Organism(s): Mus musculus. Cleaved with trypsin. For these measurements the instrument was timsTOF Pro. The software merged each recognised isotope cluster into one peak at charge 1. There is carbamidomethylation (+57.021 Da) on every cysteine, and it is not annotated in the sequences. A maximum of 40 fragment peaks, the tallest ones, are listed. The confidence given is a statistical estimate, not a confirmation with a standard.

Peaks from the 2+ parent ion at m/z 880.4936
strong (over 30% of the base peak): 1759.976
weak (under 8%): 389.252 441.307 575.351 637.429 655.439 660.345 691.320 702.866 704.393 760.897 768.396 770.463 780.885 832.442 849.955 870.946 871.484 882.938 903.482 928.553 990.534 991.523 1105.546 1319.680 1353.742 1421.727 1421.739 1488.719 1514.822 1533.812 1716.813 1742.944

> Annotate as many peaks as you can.
y_3 (389.252), b_4 (441.307), y_5 (575.351), b_5-H2O (637.429), b_5 (655.439), y_11^2+ (660.345), y_6 (704.393), b_6 (770.463), y_7 (832.442), prec-H2O^2+ (871.484), y_8 (903.482), y_9 (990.534), y_10 (1105.546), y_11 (1319.680), b_12-H2O (1353.742), y_13 (1533.812), prec (1759.976)

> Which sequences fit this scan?
ILITK(hib)DSAQESVITR [0.90]